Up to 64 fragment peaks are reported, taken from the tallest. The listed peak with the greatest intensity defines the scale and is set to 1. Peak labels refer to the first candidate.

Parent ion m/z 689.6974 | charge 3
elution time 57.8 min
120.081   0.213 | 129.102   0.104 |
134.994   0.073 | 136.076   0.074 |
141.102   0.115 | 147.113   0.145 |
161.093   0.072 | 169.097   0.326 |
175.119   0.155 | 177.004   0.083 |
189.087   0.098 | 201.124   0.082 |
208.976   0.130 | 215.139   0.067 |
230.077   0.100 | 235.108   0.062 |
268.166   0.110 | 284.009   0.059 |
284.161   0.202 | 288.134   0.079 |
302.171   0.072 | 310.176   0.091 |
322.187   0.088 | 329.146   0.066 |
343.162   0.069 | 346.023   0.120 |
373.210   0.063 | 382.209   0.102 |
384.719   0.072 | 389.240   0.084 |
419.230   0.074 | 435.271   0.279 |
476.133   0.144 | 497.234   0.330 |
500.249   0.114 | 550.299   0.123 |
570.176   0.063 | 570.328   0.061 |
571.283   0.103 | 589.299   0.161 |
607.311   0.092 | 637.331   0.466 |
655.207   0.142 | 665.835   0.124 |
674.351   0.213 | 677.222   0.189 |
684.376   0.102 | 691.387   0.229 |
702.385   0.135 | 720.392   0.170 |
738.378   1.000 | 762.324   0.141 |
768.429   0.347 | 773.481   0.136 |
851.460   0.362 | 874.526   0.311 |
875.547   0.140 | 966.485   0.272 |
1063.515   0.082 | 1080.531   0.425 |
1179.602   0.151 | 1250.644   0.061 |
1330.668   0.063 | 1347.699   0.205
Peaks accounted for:
y1: 175.119
y2: 322.187
y3: 435.271
y4: 550.299
y5: 637.331
y6: 738.378
y7: 851.460
y8: 966.485
y9: 1080.531
y10: 1179.602
y11: 1250.644
y12: 1347.699
y12^2: 674.351
b2: 189.087
b3: 302.171
b4: 373.210
b6: 607.311
b7: 720.392
y9-NH3: 1063.515
y12-NH3: 1330.668
y12-NH3^2: 665.835
b3-H2O: 284.161
b6-H2O: 589.299
b7-H2O: 702.385
a2: 161.093
int(PA-CO): 141.102
int(PA): 169.097
int(SL): 201.124
int(LT): 215.139
int(ND): 230.077
int(SF): 235.108
int(PAV): 268.166
int(VND): 329.146
int(NDL): 343.162
int(PAVN): 382.209
int(LASF): 419.230
int(PAVND): 497.234
imm(F): 120.081
Candidate peptides:
  TSLASFIPAVNDLTSDLFR (99%)
PTMs: none
Molecular formula: C93H147N23O30
Calculated mass: 2066.0684 Da
Precursor error: +0.9 ppm
Protein's organism: Homo sapiens
Residues the ladder does not order: T1-S2, S5-F6

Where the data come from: Sample origin: Homo sapiens. Fragmentation: HCD.